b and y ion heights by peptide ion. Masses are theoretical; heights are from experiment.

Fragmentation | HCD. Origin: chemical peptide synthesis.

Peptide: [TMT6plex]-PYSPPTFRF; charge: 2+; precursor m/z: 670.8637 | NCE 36
166.086 [4] y1,
322.187 [7] y2,
327.223 [3] b1,
469.256 [5] y3,
490.286 [34] b2,
570.303 [1] y4,
577.318 [100] b3,
588.324 [13] b8++,
667.356 [6] y5,
674.371 [3] b4,
764.409 [42] y6,
851.441 [18] y7,
872.472 [25] b6,
1014.504 [12] y8,
1019.540 [11] b7

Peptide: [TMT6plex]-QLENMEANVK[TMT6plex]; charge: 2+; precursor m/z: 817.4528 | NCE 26
358.229 [80] b1,
376.276 [100] y1,
471.313 [40] b2,
475.344 [40] y2,
589.387 [40] y3,
600.355 [80] b3,
660.424 [60] y4,
714.398 [40] b4,
789.467 [40] y5,
845.439 [20] b5,
920.507 [20] y6,
974.481 [60] b6,
1034.550 [60] y7,
1045.519 [40] b7,
1159.562 [40] b8,
1163.593 [40] y8,
1258.630 [40] b9,
1276.677 [60] y9

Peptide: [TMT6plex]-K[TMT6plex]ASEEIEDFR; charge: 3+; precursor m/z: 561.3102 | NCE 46
175.119 [36] y1,
294.218 [4] b1++,
322.187 [100] y2,
329.736 [3] b2++,
373.252 [6] b3++,
437.214 [4] y3,
437.774 [17] b4++,
502.295 [27] b5++,
558.837 [3] b6++,
566.257 [1] y4,
623.358 [2] b7++,
679.341 [3] y5,
680.872 [2] b8++,
808.384 [2] y6,
874.540 [3] b4,
1003.582 [3] b5,
1024.458 [1] y8,
1095.495 [2] y9

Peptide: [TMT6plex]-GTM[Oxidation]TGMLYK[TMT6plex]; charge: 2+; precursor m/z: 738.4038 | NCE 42
287.192 [37] b1,
376.276 [100] y1,
388.239 [51] b2,
471.270 [15] y6++,
535.275 [4] b3,
539.339 [75] y2,
652.423 [38] y3,
783.464 [9] y4,
824.384 [8] b6,
840.485 [43] y5,
937.468 [4] b7,
941.533 [14] y6,
1100.532 [4] b8

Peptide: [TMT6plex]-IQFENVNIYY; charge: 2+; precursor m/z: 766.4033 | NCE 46
182.081 [6] y1,
343.254 [42] b1,
345.145 [3] y2,
471.313 [92] b2,
618.381 [50] b3,
747.424 [77] b4,
861.467 [100] b5,
960.535 [14] b6,
1074.578 [9] b7

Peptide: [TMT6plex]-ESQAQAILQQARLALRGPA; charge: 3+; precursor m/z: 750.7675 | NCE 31
359.213 [100] b1,
773.399 [50] b5,
844.436 [100] b6,
946.545 [100] y18++

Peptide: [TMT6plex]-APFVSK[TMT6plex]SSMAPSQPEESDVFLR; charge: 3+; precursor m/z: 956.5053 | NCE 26
301.207 [57] b1,
534.340 [29] y4,
697.399 [29] b9++,
732.918 [100] b10++,
888.990 [43] b13++,
1091.537 [14] y9,
1167.588 [14] b18++,
1284.154 [29] y21++,
1403.680 [14] y12

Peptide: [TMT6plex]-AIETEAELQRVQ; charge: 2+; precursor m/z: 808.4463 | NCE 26
147.076 [8] y1,
246.145 [9] y2,
301.207 [56] b1,
402.246 [10] y3,
414.291 [40] b2,
530.305 [9] y4,
543.334 [48] b3,
643.389 [40] y5,
644.382 [22] b4,
685.878 [88] b10++,
735.412 [100] b11++,
772.431 [14] y6,
773.424 [50] b5,
843.468 [42] y7,
844.461 [41] b6,
972.511 [14] y8,
973.504 [59] b7,
1073.559 [36] y9,
1086.588 [21] b8,
1202.601 [39] y10,
1214.647 [8] b9,
1315.685 [37] y11

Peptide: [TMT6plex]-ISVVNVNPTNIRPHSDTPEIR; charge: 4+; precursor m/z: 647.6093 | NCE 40
175.119 [36] y1,
288.203 [53] y2,
343.254 [21] b1,
430.286 [46] b2,
477.736 [2] y8++,
514.298 [11] y4,
526.262 [3] y9++,
529.355 [98] b3,
604.313 [4] y10++,
615.346 [50] y5,
628.423 [72] b4,
660.855 [5] y11++,
717.876 [13] y12++,
730.373 [4] y6,
742.466 [100] b5,
768.400 [18] y13++,
816.926 [50] y14++,
841.534 [13] b6,
873.948 [14] y15++,
923.482 [5] y16++,
954.464 [2] y8,
955.577 [4] b7,
1051.517 [30] y9

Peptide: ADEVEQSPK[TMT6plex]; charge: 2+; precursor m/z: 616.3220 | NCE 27
187.071 [13] b2,
316.114 [43] b3,
344.713 [3] y4++,
376.276 [9] y1,
409.234 [3] y5++,
415.182 [25] b4,
458.769 [4] y6++,
473.328 [100] y2,
523.290 [2] y7++,
544.225 [16] b5,
560.361 [60] y3,
672.284 [8] b6,
688.419 [38] y4,
759.316 [11] b7,
817.462 [38] y5,
916.530 [3] y6

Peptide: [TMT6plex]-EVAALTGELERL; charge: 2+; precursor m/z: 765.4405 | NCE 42
132.102 [1] y1,
288.203 [27] y2,
359.213 [100] b1,
417.246 [17] y3,
458.281 [40] b2,
529.318 [53] b3,
530.330 [27] y4,
600.355 [68] b4,
659.372 [2] y5,
699.893 [4] b11++,
713.440 [36] b5,
716.394 [7] y6,
814.487 [12] b6,
817.441 [11] y7,
871.509 [12] b7,
930.525 [6] y8,
1000.551 [21] b8,
1001.563 [20] y9,
1072.600 [13] y10,
1113.635 [3] b9,
1171.668 [13] y11,
1242.678 [5] b10

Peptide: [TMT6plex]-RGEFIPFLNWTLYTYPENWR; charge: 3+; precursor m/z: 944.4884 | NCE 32
175.119 [6] y1,
286.671 [3] b3++,
351.172 [6] y5++,
360.206 [7] b4++,
361.198 [5] y2,
416.748 [16] b5++,
432.704 [4] y6++,
465.274 [22] b6++,
475.241 [10] y3,
538.808 [38] b7++,
572.335 [3] b3,
595.350 [40] b8++,
652.372 [100] b9++,
701.337 [71] y5,
719.404 [9] b4,
745.411 [39] b10++,
795.935 [54] b11++,
832.488 [34] b5,
852.477 [26] b12++,
864.400 [43] y6,
934.009 [10] b13++,
965.448 [64] y7,
984.533 [7] b14++,
1076.609 [13] b7,
1128.511 [68] y8,
1189.693 [10] b8,
1241.595 [35] y9,
1303.736 [23] b9,
1342.643 [29] y10,
1528.722 [5] y11,
1642.765 [6] y12

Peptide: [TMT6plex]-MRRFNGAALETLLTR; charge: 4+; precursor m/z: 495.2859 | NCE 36
175.119 [80] y1,
195.129 [1] y3++,
251.671 [2] y4++,
276.167 [36] y2,
331.187 [4] b6+++,
354.866 [7] b7+++,
378.545 [20] b8+++,
389.251 [100] y3,
416.240 [11] b9+++,
459.254 [21] b10+++,
467.766 [2] b5++,
492.936 [3] b11+++,
496.276 [7] b6++,
502.335 [46] y4,
517.312 [4] b2,
531.795 [24] b7++,
567.314 [84] b8++,
568.326 [15] b13+++,
603.382 [47] y5,
623.856 [34] b9++,
688.377 [43] b10++,
731.412 [1] y13++,
732.425 [15] y6,
738.901 [9] b11++,
795.443 [2] b12++

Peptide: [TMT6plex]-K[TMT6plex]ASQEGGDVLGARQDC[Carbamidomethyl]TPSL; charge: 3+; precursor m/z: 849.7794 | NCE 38
132.102 [2] y1,
219.134 [10] y2,
294.218 [4] b1++,
316.187 [27] y3,
329.736 [5] b2++,
373.252 [10] b3++,
417.234 [2] y4,
437.282 [11] b4++,
501.803 [19] b5++,
530.314 [8] b6++,
558.824 [6] b7++,
587.428 [9] b1,
616.338 [100] b8++,
658.465 [3] b2,
665.872 [25] b9++,
722.414 [10] b10++,
750.925 [8] b11++,
786.443 [6] b12++,
864.494 [3] b13++,
873.556 [2] b4,
986.037 [14] b15++,
1002.598 [3] b5,
1047.489 [3] y9,
1066.052 [3] b16++,
1104.510 [10] y10,
1116.576 [6] b17++,
1217.594 [6] y11,
1231.668 [7] b8,
1316.663 [4] y12,
1545.733 [1] y15